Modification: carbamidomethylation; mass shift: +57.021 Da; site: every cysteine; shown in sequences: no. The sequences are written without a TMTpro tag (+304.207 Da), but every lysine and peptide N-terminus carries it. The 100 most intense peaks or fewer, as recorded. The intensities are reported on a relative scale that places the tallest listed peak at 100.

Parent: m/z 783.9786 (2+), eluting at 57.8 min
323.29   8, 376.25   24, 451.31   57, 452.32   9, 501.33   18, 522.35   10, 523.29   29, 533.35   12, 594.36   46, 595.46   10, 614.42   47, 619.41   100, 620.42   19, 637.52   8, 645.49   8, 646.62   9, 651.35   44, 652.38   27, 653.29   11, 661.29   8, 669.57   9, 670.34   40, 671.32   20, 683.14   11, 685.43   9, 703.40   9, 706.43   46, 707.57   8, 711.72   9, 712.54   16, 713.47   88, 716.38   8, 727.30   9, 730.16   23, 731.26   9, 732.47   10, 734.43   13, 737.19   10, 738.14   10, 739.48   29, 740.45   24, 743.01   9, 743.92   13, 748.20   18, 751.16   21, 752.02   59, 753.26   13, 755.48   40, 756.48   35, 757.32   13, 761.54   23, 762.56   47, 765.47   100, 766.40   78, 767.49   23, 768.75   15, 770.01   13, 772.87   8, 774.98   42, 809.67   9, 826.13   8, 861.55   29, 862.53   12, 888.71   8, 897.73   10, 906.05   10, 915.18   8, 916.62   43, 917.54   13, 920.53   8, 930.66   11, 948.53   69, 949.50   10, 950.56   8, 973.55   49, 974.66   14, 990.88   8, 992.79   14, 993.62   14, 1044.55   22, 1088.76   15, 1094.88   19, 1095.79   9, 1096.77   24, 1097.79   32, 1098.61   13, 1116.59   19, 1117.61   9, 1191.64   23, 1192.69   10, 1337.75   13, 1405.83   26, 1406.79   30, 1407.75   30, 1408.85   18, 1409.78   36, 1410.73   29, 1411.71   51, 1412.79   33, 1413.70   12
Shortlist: {"AFAGPLSPAK": 0.99}
Chemical formula: C61[13C]14H121N13[15N]4O18
Precursor mass error: -0.0 ppm
Matched intensity: 33%
Protein: Ankyrin repeat and LEM domain-containing protein 2 (ANKLE2, Q86XL3)
Location: 522-531
Protein's organism: Homo sapiens
Precursor neutral mass: 1565.943 Da
Order not fixed by the main ion series: P5-L6
Peak assignments: y3 = 619.41 | b7 = 948.53 | y1 = 451.31 | y7 = 973.55 | b3 = 594.36 | y4 = 706.43 | b4 = 651.35 | y6 = 916.62 | precursor-H2O++ = 774.98 | b6 = 861.55 | b2 = 523.29 | b1 = 376.25 | y9 = 1191.64 | y8 = 1044.55 | y3 isotope = 620.42 | b9 = 1116.59 | y7 isotope = 974.66 | y6 isotope = 917.54 | b6 isotope = 862.53 | y9 isotope = 1192.69 | y2 = 522.35 | b7 isotope = 949.50 | b3 isotope = 595.46 | b9 isotope = 1117.61 | y1 isotope = 452.32 | y4 isotope = 707.57

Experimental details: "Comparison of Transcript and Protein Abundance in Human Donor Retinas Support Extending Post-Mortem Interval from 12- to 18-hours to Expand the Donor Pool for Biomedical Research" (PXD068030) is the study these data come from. The sample was obtained from Homo sapiens. Conditions of this sample: material: retina (macular punch inferior to fovea); mixed in multiplex: post-mortem interval 12 h and 18 h, 7 donors; fraction: high pH fraction 33% acetonitrile. The digestion used trypsin. MS2 spectra: CID, acquired on Orbitrap Eclipse. Fragment masses are of low resolution, good to about 0.5 m/z.